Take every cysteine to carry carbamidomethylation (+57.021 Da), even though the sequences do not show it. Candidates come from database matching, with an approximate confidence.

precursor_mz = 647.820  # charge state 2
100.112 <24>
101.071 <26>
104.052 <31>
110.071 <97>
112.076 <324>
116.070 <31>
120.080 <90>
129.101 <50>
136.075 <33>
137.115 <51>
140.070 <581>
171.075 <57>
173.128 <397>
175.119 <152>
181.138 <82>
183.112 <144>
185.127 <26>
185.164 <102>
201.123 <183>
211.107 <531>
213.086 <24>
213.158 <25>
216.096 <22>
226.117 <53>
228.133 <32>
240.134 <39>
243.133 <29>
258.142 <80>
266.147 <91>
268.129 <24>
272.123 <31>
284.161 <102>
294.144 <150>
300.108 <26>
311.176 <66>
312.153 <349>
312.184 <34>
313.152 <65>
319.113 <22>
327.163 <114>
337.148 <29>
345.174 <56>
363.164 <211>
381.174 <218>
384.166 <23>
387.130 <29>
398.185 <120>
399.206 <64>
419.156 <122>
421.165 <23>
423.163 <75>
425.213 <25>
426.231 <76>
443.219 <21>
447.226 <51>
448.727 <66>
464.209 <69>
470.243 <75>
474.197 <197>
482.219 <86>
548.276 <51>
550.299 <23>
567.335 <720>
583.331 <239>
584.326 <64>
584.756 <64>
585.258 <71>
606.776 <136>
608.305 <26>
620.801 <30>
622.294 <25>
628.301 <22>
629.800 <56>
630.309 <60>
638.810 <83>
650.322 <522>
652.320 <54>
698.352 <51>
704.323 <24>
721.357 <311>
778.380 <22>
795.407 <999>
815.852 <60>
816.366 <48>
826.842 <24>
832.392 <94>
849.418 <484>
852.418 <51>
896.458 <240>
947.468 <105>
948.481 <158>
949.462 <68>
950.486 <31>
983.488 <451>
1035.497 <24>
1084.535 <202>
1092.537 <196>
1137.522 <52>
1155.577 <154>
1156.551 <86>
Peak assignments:
175.119,y1 +R
399.206,y3 +SH
470.243,y4 +A
583.331,y5 +L
698.352,y6 +D
795.407,y7 +P
896.458,y8 +T
448.727,y8^2+
983.488,y9 +S
1084.535,y10 +T
1155.577,y11 +A
140.070,b1 +[+42.0106]-P
211.107,b2 +A
312.153,b3 +T
778.380,y7-NH3
294.144,b3-H2O
381.174,b4-H2O
482.219,b5-H2O
112.076,a1
183.112,a2
284.161,a3
638.810,parent-H2O^2+
185.127,LA internal
213.086,PD internal
110.071,imm(H)
Best hit: [+42.0106]-PATSTPDLASHR
How sure: 99%
Modifications: acetylation on the N-terminus
Molecular formula: C54H87N17O20
Cleavages seen: 10 of 11
From protein: Tyrosine-protein phosphatase non-receptor type 14 (PTPN14, Q15678)
Protein's organism: Homo sapiens

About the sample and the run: Species: Homo sapiens. Conditions of this sample: material: cultured cells; method: SILAC triplex (light, medium, heavy), Q Exactive HCD DDA; mixed cell types: embryonic stem cells, embryonic stem cell-derived MSC, bone marrow-derived MSC; extract: chromatin-bound protein fraction; fraction: 10. Digest: trypsin. Fragmented using HCD.